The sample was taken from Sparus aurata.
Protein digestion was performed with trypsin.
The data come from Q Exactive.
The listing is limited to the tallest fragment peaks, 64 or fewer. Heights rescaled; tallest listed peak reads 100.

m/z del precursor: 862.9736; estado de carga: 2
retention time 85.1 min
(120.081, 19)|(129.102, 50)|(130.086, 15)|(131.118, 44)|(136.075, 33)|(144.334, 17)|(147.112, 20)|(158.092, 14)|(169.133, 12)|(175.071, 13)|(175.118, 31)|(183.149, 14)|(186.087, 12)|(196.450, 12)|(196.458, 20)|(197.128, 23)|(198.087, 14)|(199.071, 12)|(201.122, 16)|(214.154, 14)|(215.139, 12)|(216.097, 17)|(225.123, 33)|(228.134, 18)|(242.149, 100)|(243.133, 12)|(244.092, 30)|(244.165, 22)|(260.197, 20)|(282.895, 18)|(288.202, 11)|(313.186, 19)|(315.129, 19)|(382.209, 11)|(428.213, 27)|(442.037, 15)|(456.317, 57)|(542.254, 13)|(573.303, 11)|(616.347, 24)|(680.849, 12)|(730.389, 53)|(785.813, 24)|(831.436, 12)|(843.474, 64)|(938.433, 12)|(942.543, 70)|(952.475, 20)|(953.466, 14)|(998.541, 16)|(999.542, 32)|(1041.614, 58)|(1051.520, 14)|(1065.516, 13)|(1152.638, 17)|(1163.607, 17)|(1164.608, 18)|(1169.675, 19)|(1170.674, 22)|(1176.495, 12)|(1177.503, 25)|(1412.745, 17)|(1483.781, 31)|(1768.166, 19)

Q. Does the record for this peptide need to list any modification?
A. Yes, it is modified: carbamidomethylation on C11.

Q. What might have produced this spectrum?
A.
1. LQADQQVVINC[Carbamidomethyl]PVLK	very high

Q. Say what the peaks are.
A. 242.149 [b2], 942.543 [y8], 843.474 [y7], 1041.614 [y9], 456.317 [y4], 730.389 [y6], 129.102 [y1-H2O], 225.123 [b2-NH3], 1483.781 [y13], 244.092 [int. DQ], 428.213 [b4], 616.347 [y5], 197.128 [int. PV], 1170.674 [y10 isotope], 147.112 [y1], 260.197 [y2], 1169.675 [y10], 313.186 [b3], 315.129 [int. QAD], 228.134 [int. QV], 1412.745 [y12], 216.097 [int. DQ-CO], 1152.638 [y10-NH3], 130.086 [y1-NH3], 214.154 [a2], 169.133 [int. PV-CO]